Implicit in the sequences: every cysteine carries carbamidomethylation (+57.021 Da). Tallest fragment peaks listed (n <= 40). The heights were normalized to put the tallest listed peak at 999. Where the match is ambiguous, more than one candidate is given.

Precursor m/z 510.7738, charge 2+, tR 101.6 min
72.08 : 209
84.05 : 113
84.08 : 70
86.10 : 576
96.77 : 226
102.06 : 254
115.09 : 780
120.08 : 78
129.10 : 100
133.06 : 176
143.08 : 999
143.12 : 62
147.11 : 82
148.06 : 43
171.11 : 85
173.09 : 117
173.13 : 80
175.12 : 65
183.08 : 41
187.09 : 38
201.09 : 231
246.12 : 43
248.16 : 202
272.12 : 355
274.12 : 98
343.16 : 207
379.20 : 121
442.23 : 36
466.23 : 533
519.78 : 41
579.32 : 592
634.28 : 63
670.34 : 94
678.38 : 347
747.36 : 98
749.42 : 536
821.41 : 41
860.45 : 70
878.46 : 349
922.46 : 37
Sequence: AAEAVLSMTK (99%)
Molecular formula: C43H77N11O15S
Theoretical neutral mass: 1019.5321 Da
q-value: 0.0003
Peak annotations: immonium V (72.08) | immonium E-H2O (84.05) | immonium K-NH3 (84.08) | immonium L/I (86.10) | immonium E (102.06) | a2 (115.09) | y1-H2O (129.10) | b2 (143.08) | internal AV-CO (143.12) | y1 (147.11) | internal AV (171.11) | internal AE-CO (173.09) | internal AE-H2O (183.08) | internal AE (201.09) | y2 (248.16) | b3 (272.12) | b4 (343.16) | y3 (379.20) | b5 (442.23) | y4 (466.23) | y5 (579.32) | y6 (678.38) | y7 (749.42) | y8-H2O (860.45) | y8 (878.46)

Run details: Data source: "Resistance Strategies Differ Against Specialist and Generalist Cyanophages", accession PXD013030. Sample conditions: organism: Synechococcus; treatment: cyanophage infection. Digestion: trypsin. The spectra come from Q Exactive, and fragmentation was by HCD.